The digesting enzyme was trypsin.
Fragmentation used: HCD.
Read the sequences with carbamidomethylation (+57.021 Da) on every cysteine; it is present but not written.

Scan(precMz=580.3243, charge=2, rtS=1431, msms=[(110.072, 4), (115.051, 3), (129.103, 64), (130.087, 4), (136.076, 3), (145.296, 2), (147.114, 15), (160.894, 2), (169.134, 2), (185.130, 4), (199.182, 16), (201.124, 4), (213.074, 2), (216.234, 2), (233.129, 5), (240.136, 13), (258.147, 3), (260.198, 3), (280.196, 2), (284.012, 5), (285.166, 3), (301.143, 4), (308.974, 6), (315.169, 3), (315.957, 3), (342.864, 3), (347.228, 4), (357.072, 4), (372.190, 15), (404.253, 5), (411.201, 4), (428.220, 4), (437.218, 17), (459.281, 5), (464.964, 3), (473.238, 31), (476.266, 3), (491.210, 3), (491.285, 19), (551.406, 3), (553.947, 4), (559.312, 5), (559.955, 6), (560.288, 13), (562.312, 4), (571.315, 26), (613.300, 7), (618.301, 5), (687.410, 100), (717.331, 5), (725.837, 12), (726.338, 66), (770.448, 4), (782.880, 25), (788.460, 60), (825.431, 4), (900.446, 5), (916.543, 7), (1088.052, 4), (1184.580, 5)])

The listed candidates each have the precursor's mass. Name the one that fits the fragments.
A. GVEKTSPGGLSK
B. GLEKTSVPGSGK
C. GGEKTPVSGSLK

Answer: C

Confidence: 99%
Peak annotations: y1 +K (147.11) | y2 +L (260.20) | y3 +S (347.23) | y4 +G (404.25) | y5 +S (491.29) | y7 +PV (687.41) | y8 +T (788.46) | y9 +K (916.54) | b2 +GG (115.05) | b4 +EK (372.19) | b5 +T (473.24) | b10 (900.45) | y1-H2O (129.10) | y1-NH3 (130.09) | y8-H2O (770.45) | p-H2O(2+) (571.32) | internal-SL (201.12) | internal-EK-H2O (240.14) | internal-EK (258.15) | internal-GEK (315.17) | internal-PVSGS (428.22)